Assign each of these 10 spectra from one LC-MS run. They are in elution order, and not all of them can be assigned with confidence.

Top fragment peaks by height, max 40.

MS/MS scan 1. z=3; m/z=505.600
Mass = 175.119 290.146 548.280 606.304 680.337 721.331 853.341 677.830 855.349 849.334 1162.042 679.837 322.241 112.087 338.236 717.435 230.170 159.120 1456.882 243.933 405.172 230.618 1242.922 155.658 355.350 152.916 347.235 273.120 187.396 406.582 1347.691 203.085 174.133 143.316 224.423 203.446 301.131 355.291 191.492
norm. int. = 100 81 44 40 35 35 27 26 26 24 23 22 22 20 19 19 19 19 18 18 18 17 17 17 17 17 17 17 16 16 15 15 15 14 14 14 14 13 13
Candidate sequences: no peptide assigned

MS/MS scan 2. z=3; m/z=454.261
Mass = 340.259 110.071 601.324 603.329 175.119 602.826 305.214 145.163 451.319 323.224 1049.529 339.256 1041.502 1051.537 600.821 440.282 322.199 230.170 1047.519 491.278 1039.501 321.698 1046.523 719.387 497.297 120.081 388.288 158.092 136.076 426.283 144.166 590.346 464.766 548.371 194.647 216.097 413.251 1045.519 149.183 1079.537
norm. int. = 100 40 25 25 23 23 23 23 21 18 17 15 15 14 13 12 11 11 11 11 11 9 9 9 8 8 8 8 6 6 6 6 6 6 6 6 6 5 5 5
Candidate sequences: not identified

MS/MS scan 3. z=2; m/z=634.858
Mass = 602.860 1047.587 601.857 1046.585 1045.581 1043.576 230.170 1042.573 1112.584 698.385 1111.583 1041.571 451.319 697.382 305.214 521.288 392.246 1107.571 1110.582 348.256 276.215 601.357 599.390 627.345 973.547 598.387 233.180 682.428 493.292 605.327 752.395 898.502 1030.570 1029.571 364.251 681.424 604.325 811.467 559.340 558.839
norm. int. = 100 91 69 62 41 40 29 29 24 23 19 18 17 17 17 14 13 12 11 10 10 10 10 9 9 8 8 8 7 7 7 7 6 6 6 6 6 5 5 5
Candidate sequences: unidentified

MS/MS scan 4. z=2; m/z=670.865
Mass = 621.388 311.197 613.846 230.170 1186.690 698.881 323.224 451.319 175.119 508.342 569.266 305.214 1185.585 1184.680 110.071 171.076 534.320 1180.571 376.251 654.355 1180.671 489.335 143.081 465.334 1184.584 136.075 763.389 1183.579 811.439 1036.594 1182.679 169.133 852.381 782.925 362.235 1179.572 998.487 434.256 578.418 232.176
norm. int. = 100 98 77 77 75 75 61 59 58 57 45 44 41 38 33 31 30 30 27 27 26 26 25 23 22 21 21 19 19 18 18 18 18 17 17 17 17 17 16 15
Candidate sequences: unassigned

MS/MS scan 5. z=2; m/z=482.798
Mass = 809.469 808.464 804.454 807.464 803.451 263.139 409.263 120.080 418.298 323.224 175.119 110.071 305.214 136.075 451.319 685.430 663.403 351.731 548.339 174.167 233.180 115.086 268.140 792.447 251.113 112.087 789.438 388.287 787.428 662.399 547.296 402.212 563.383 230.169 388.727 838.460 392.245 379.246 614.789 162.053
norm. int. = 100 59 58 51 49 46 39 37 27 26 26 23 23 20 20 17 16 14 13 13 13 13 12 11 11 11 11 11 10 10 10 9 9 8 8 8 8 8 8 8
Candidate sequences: unassigned

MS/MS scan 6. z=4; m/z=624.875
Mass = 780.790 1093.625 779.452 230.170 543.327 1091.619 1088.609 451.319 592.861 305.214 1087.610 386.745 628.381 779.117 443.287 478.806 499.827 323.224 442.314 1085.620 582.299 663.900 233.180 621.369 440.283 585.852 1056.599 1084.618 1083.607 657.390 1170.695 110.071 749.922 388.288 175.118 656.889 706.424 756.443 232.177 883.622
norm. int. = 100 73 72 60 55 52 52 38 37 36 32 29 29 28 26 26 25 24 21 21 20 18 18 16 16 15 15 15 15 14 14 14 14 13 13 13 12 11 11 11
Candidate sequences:
1. [TMTpro]-FSK[TMTpro]QAAENEK[TMTpro]K[TMTpro] (30%)
Peak annotations:
tag ion	305.214
y2^2+	442.314
y1	451.319
b5^2+	585.852
b6^2+	621.369
y5^2+	628.381
y6^2+	663.900
y2	883.622
b5	1170.695

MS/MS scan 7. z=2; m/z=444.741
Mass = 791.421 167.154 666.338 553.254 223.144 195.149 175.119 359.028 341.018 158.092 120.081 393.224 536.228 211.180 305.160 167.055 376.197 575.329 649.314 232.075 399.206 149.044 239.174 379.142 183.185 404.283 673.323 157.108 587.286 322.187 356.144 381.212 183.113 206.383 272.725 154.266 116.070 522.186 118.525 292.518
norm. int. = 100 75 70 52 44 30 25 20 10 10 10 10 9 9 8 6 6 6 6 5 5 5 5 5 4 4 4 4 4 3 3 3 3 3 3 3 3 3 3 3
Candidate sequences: no peptide assigned

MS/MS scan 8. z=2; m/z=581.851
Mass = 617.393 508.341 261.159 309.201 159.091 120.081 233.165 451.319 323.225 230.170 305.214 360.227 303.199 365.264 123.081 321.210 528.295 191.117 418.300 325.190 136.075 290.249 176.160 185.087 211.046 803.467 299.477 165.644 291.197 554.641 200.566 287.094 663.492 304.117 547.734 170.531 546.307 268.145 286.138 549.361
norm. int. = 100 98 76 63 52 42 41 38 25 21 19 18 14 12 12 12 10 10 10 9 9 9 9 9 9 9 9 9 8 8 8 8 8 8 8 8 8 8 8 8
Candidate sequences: none found

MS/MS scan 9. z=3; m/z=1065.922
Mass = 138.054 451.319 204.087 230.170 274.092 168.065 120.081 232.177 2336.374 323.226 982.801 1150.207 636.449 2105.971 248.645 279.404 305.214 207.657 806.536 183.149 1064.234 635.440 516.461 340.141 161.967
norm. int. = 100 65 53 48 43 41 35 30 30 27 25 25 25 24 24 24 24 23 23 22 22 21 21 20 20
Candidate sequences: no peptide assigned

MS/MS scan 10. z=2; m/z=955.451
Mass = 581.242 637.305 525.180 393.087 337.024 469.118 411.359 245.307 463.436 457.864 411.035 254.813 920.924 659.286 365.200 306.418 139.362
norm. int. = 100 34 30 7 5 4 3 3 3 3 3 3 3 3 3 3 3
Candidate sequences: unassigned

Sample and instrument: Origin (species): Homo sapiens. The protein sample was treated with trypsin for digestion. The instrument in this experiment was Orbitrap Exploris 480; ions were fragmented by HCD.